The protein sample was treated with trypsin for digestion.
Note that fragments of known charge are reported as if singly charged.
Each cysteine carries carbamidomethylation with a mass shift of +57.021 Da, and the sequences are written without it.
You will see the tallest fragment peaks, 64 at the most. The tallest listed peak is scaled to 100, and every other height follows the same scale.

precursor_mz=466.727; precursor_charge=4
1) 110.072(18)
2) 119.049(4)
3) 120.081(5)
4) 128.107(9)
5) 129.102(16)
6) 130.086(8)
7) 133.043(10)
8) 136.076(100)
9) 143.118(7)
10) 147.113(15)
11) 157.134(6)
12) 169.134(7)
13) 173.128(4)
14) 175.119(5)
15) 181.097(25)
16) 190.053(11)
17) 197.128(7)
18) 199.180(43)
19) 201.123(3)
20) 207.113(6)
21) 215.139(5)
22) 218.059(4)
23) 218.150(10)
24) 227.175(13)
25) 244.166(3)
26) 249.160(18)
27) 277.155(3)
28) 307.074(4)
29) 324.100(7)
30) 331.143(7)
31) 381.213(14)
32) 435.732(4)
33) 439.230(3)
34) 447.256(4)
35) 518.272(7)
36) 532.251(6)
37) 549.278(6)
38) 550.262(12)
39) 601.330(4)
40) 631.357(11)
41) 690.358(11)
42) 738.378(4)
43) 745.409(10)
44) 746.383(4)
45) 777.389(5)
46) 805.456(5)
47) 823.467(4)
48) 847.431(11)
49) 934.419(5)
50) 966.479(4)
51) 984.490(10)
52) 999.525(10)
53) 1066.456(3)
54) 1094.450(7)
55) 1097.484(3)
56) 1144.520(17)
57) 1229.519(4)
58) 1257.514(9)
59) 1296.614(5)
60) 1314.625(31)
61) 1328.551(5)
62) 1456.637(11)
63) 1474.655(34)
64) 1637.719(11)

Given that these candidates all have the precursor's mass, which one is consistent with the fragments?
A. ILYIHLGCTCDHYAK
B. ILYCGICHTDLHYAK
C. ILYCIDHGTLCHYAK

Answer B: ILYCGICHTDLHYAK. b and y ions with a match: 7 for A, 13 for B and 9 for C.

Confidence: confident
Peak labels: 147.113 is y1 +K; 218.150 is y2 +A; 381.213 is y3 +Y; 518.272 is y4 +H; 631.357 is y5 +L; 746.383 is y6 +D; 847.431 is y7 +T; 984.490 is y8 +H; 1144.520 is y9 +C; 1314.625 is y11 +GI; 1474.655 is y12 +C; 1637.719 is y13 +Y; 227.175 is b2 +IL; 129.102 is y1-H2O; 130.086 is y1-NH3; 201.123 is y2-NH3; 966.479 is y8-H2O; 1296.614 is y11-H2O; 1456.637 is y12-H2O; 199.180 is a2; 218.059 is int. CG; 249.160 is int. LY-CO; 277.155 is int. LY; 324.100 is int. YC; 331.143 is int. CGI; 110.072 is Imm-H; 133.043 is Imm-C(cam); 136.076 is Imm-Y